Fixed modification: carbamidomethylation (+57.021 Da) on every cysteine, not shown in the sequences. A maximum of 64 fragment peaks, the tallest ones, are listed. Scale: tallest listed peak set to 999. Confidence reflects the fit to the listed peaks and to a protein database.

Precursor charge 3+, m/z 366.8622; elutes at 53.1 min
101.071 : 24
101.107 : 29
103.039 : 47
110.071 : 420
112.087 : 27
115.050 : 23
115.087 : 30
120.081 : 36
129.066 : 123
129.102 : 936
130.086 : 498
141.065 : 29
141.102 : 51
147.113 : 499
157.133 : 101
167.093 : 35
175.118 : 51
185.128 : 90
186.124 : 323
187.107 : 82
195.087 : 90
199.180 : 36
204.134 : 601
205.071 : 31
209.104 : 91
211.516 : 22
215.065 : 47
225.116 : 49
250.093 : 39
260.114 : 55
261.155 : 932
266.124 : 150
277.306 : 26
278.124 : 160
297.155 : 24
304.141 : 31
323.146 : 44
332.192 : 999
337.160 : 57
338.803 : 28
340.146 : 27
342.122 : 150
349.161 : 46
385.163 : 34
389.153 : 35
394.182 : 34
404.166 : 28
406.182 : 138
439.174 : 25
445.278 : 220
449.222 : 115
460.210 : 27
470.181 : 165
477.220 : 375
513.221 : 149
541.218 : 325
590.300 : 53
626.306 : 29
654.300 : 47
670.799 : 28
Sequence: M(ox)GHAGAIIAGGK, 0.98
Monoisotopic mass: 1097.5652 Da
Precursor error: -0.4 ppm
Share of listed intensity explained: 89%
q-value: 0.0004
Source protein: Succinate--CoA ligase [ADP/GDP-forming] subunit alpha, mitochondrial (SUCLG1, P53597)
Position in protein: 297-308
Protein's organism: Homo sapiens
Matched peaks: 332.192: y4; 129.102: y1-H2O; 261.155: y3; 204.134: y2; 147.113: y1; 130.086: y1-NH3; 110.071: imm(H); 477.220: b6-CH4SO; 541.218: b6; 186.124: y2-H2O; 445.278: y5; 470.181: b5; 278.124: b3-CH4SO; 342.122: b3; 266.124: int(GHA); 513.221: a6; 406.182: b5-CH4SO; 129.066: int(AG); 157.133: int(AI-CO); 209.104: int(HA); 185.128: int(AI); 195.087: int(GH); 187.107: y2-NH3; 337.160: int(HAGA); 590.300: b7-CH4SO; 654.300: b7; 349.161: b4-CH4SO; 323.146: int(GHAG); 167.093: int(GH-CO); 626.306: a7; 101.107: imm(K); 141.065: b2-CH4SO; 101.071: int(AG-CO); 115.050: int(GG)

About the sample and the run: The sample was taken from Homo sapiens. Recorded for this sample: health: multiple myeloma; strain: MM.1S; extract: phosphopeptide enrichment (Fe3+-IMAC). Protease for the digest: trypsin. The instrument was Q Exactive Plus, and the fragmentation method was HCD.